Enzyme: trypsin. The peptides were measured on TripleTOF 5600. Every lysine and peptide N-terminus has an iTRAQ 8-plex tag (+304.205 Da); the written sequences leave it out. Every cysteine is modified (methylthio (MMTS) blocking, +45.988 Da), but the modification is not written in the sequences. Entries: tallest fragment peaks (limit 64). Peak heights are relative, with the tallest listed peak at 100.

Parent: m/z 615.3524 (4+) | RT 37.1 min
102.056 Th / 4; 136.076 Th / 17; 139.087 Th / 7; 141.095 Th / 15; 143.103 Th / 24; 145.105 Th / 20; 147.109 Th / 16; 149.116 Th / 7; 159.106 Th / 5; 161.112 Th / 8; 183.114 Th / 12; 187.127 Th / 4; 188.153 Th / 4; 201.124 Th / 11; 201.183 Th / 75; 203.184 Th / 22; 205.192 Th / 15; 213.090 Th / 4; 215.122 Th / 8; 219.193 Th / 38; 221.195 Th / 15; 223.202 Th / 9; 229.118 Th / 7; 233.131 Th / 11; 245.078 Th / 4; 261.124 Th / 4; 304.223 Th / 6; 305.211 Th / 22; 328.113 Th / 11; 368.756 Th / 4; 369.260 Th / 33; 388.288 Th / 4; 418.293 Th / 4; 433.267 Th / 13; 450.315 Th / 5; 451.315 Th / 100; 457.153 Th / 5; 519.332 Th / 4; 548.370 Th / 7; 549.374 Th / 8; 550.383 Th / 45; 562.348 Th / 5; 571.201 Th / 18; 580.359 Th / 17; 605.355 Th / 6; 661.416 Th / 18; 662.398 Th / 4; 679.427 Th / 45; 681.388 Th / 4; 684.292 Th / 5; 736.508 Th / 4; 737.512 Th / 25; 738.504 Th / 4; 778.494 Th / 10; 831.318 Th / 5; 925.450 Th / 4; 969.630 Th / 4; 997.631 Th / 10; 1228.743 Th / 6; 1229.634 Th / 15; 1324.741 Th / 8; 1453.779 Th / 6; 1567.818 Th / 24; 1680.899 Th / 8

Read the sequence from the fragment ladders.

Given a precursor m/z of 615.3524 and a charge of 4+, the neutral mass equals 2457.380 Da.

y ions: C-terminus first, starting mass water plus a proton (19.018):
y1 451.315: +432.297 = K(+304.21)
y2 550.383: +99.068 = V
y3 679.427: +129.044 = E
y4 778.494: +99.067 = V
Last y -> MH+ (whole peptide): 1679.89 = an unresolved gap

b series, reading in from the N-terminus, initial value a proton (1.007):
b1 737.512: +736.505 = K(+304.21) with the terminal +304.21
b3 997.631: +260.119 = a gap that could be L/I + M(+15.99), or P + Y
b? 1324.741: +327.110 = an unresolved gap
b? 1453.779: +129.038 = E
b? 1567.818: +114.039 = N
b? 1680.899: +113.081 = L/I

These steps get as far as K[gap 260.119][gap 327.110]ENLVEVK, leaving the gaps open. L = Leu or Ile.

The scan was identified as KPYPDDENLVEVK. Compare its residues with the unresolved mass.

260.119 Da is PY, whose residues add up to 260.116.
327.110 Da is PDD, whose residues add up to 327.107.
The whole peptide comes to 2457.388 Da, against 2457.380 measured.

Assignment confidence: 0.99
Peaks accounted for:
102.056  E immonium
136.076  Y immonium
201.124  int VE-CO
229.118  int VE
245.078  int DE
261.124  int PY
305.211  tag ion
328.113  int PDD
369.260  b1 2+
451.315  y1
457.153  int PDDE
550.383  y2
571.201  int PDDEN
605.355  b5 2+
661.416  y3-H2O
662.398  y3-NH3
679.427  y3
737.512  b1
778.494  y4
969.630  a3
997.631  b3
1324.741  b6
1453.779  b7
1567.818  b8
1680.899  b9